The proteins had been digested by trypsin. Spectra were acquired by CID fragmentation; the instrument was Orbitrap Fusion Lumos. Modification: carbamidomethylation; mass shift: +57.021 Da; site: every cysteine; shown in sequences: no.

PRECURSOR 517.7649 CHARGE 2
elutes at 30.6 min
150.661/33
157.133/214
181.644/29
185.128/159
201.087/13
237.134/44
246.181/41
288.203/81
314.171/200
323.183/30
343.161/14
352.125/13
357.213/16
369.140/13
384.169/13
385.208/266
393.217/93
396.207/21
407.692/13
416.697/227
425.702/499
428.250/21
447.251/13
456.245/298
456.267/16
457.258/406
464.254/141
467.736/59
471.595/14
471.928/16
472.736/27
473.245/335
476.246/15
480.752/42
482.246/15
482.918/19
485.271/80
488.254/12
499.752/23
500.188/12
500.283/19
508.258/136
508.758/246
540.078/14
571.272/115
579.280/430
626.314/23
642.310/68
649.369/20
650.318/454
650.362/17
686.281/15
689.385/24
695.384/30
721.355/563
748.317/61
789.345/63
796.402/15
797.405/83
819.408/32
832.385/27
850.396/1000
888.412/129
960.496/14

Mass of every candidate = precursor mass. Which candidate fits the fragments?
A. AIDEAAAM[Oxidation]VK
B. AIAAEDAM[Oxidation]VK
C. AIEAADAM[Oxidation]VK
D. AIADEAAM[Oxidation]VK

The peptide is AIEAADAM[Oxidation]VK (C).

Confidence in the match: near certain
Fragment matches: {"a2": 157.133, "b2": 185.128, "int. EA": 201.087, "y2": 246.181, "b3": 314.171, "a4": 357.213, "b4": 385.208, "y3": 393.217, "y8-18^2": 416.697, "y8^2": 425.702, "a5": 428.250, "b5": 456.245, "y4": 464.254, "y9^2": 482.246, "parent-18^2": 508.758, "b6": 571.272, "y5": 579.280, "b7": 642.310, "y6": 650.318, "y7": 721.355, "b8": 789.345, "y8-18": 832.385, "y8": 850.396, "b9": 888.412}